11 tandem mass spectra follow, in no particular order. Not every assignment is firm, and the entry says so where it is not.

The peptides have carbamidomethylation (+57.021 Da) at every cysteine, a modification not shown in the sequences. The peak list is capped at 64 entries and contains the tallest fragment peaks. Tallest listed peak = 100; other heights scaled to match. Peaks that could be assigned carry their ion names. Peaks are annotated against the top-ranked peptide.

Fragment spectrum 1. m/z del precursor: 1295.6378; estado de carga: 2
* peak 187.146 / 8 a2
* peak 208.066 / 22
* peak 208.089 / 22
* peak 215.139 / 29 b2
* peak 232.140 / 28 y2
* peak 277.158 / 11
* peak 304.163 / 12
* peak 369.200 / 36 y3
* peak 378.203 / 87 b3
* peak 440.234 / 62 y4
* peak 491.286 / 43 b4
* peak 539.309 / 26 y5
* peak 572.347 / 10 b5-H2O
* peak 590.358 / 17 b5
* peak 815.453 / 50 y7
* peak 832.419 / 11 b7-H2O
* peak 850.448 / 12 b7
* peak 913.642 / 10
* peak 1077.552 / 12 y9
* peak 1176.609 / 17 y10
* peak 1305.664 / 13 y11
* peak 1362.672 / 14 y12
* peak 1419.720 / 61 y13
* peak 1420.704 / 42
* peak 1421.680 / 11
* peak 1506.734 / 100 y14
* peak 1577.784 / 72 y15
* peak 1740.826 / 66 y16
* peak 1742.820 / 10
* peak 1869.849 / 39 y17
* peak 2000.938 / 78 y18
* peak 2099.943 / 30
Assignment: TLYLVMEYASGGEVFDYLVAHGR (99%)
Mass error: +1.4 ppm | Matched intensity: 84% | Stretches of unproven order: T1-L2, F15-D16, Y17-L18, G22-R23

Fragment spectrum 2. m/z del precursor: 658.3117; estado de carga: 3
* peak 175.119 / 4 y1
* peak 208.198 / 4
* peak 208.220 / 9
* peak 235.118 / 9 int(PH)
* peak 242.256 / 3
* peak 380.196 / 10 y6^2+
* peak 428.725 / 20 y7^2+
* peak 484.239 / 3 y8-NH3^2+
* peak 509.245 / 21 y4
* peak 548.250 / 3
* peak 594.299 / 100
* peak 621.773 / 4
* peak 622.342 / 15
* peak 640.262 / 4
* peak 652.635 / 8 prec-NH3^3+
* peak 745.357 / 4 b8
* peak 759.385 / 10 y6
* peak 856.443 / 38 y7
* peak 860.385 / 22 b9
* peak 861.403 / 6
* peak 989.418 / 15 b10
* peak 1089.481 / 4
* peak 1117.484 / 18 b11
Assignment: GRNSATSADEQPHIGNYR (90%)
Mass error: -0.7 ppm | Matched intensity: 54% | Protein match: Serine/threonine-protein kinase MARK2 (MARK2, Q7KZI7) | Stretches of unproven order: G1-A8, H13-I14, G15-Y17

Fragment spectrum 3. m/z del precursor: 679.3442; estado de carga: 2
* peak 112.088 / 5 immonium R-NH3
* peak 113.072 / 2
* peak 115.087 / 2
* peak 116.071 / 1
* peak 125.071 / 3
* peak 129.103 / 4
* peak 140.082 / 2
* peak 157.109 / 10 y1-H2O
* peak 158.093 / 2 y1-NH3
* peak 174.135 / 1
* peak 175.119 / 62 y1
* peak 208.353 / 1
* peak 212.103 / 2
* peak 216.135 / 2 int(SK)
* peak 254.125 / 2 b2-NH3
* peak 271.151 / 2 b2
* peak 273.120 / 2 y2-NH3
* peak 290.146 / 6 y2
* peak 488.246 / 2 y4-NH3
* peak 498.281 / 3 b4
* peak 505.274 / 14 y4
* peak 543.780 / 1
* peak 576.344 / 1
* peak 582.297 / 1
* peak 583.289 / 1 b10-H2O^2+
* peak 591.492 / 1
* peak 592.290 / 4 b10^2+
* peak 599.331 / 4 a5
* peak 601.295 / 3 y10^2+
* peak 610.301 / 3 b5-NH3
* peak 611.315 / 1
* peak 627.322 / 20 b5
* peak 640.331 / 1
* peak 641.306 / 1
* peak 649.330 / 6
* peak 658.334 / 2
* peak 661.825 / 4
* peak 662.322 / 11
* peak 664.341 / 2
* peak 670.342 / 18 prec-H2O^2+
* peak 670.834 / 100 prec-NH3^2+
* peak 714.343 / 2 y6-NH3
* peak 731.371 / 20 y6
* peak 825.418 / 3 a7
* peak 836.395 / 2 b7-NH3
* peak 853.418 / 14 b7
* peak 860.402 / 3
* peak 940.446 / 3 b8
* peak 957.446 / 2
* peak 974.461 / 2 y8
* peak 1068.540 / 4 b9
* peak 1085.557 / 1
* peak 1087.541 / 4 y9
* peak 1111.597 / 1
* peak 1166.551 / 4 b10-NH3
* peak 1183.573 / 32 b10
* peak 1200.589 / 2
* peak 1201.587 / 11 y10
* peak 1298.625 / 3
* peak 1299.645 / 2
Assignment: RNLNEPESKDR (99%)
Mass error: -0.5 ppm | Matched intensity: 84% | Protein match: Serine/threonine-protein kinase MARK2 (MARK2, Q7KZI7) | Stretches of unproven order: P6-E7

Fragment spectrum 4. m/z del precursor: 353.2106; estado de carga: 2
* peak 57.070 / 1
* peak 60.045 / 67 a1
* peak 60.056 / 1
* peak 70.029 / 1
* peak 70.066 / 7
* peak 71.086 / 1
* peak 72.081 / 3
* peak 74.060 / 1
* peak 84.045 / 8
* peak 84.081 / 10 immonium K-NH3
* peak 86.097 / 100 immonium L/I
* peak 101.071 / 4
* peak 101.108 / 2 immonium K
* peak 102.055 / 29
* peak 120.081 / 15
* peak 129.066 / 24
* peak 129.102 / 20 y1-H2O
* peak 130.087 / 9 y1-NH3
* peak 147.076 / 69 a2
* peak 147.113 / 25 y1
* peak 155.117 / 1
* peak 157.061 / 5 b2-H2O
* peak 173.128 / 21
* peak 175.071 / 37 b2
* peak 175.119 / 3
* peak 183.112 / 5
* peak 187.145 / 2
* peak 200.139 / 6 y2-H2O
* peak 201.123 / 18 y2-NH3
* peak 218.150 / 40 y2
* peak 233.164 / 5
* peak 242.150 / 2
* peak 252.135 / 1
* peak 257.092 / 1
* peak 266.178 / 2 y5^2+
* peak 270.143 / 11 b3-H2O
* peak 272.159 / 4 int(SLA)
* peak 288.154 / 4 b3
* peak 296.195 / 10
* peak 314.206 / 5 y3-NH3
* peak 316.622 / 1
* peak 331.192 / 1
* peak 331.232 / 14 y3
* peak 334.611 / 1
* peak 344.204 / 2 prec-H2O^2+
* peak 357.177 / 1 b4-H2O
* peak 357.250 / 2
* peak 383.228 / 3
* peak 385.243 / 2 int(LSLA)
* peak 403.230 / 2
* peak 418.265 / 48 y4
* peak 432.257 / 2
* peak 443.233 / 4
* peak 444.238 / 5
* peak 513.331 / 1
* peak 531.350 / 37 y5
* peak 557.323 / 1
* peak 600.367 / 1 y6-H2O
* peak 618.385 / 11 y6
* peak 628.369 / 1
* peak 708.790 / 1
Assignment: SSLSLAK (99%)
Mass error: -0.3 ppm | Matched intensity: 76% | Protein match: Rho guanine nucleotide exchange factor 2 (ARHGEF2, Q92974) | Stretches of unproven order: none

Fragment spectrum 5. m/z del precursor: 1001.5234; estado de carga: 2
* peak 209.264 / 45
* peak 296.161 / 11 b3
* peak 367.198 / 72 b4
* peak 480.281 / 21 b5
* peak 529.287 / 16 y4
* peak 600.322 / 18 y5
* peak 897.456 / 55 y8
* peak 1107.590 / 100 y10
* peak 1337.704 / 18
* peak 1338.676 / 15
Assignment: (pyro)-QLAALGQTEPLPAEAPWAR (90%)
Mass error: +0.1 ppm | Matched intensity: 79% | Protein match: Rho guanine nucleotide exchange factor 2 (ARHGEF2, Q92974) | Stretches of unproven order: Q1-A3, G6-E9, P10-L11, P12-E14, P16-R19

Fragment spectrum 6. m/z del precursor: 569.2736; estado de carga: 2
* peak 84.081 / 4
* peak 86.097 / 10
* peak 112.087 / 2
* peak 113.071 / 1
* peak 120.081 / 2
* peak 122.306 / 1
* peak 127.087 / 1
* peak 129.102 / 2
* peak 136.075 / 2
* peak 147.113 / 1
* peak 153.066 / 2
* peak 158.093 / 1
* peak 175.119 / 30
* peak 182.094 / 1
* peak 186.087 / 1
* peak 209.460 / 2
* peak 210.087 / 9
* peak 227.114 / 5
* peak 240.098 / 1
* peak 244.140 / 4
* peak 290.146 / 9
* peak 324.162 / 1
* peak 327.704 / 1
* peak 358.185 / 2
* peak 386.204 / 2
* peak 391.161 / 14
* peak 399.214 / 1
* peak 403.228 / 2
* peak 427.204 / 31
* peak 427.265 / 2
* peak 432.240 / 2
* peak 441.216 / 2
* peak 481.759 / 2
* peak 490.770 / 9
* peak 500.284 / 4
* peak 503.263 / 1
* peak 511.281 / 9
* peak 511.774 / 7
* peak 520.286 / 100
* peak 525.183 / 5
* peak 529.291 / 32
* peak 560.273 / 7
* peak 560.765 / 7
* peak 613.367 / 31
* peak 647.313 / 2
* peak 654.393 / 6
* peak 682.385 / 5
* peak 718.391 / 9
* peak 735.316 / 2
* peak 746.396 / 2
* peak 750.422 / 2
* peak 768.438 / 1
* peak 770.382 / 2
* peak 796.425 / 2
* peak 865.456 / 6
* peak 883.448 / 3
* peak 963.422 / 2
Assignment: no peptide assigned

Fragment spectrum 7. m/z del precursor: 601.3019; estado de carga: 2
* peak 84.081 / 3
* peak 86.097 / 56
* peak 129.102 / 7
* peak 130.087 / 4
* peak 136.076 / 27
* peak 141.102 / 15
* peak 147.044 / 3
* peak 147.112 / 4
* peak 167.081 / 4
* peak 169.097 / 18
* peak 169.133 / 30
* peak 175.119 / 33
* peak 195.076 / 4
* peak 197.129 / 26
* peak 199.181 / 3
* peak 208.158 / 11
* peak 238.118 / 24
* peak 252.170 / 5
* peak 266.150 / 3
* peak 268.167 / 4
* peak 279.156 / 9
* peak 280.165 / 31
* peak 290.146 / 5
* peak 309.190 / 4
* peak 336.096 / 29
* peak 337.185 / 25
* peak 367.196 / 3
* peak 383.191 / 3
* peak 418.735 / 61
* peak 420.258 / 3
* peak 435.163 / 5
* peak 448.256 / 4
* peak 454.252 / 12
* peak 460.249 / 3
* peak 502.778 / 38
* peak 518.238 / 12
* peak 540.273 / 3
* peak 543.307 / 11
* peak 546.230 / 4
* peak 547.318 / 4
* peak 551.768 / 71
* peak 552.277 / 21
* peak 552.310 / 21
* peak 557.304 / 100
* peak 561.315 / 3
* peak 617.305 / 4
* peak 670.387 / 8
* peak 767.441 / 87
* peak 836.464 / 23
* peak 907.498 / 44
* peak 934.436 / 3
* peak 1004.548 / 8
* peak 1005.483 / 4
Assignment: unidentified

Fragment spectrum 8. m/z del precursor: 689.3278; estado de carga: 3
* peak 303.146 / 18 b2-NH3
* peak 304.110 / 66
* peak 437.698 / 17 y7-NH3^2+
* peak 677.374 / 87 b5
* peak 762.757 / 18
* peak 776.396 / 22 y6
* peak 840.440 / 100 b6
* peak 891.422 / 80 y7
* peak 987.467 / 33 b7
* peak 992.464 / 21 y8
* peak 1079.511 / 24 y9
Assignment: YRIPFYM(ox)STDCENLLK (90%)
Mass error: -1.6 ppm | Matched intensity: 83% | Stretches of unproven order: Y1-F5, C11-K16

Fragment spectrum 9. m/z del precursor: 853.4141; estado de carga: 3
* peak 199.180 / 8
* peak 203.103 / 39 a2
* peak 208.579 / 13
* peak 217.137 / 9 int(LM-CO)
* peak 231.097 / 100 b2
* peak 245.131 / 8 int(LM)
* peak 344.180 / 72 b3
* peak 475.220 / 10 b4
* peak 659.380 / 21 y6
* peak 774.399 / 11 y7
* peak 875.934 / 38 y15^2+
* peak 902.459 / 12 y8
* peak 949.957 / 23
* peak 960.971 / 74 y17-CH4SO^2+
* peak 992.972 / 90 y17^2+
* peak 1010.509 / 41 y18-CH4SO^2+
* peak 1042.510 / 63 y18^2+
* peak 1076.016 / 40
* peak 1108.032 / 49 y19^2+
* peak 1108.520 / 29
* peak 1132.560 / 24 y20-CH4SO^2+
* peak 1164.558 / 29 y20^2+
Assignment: TELMVSM(ox)GYTREEIQDSLVGQR (90%)
Mass error: +2.0 ppm | Matched intensity: 86% | Protein match: Serine/threonine-protein kinase MARK2 (MARK2, Q7KZI7) | Stretches of unproven order: T1-E2, S6-M7, G8-I14, S17-R22

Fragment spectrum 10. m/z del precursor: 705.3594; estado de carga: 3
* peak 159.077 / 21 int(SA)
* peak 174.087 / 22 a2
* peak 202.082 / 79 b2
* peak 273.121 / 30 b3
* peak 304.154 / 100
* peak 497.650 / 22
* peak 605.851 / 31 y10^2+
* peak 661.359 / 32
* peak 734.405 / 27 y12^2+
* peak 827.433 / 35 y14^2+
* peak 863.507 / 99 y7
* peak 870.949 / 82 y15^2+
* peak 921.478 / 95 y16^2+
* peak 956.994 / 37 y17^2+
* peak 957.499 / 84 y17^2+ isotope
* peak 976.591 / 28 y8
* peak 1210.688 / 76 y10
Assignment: NSATSADEQPHIGNYRLLK (90%)
Mass error: +0.5 ppm | Matched intensity: 83% | Protein match: Serine/threonine-protein kinase MARK2 (MARK2, Q7KZI7) | Stretches of unproven order: N1-S2, A6-D7, E8-Q9, P10-H11, G13-K19

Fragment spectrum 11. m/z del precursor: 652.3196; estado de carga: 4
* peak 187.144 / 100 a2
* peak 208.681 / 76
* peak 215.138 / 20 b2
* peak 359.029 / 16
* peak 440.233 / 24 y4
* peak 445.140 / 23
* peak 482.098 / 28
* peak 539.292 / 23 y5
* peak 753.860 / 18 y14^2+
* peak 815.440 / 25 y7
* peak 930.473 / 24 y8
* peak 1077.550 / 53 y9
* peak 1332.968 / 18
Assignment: TLYLVM(ox)EYASGGEVFDYLVAHGR (90%)
Mass error: -1.1 ppm | Matched intensity: 64% | Stretches of unproven order: T1-L2, Y3-A9, S10-V14, Y17-L18, A20-R23

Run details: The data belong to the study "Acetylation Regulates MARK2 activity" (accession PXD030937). The sample is from Homo sapiens. The study tests whether the acetyltransferase CBP acetylates the tau kinase MARK2 and how this changes MARK2 phosphorylation. Catalytically inactive MARK2 (K82R) was expressed in 293A cells alone or together with wild-type CBP, immunopurified, gel-excised and mapped for acetylation and phosphorylation sites by LC-MS/MS. Protease used: trypsin. Instrument: Q Exactive HF; fragmentation: HCD.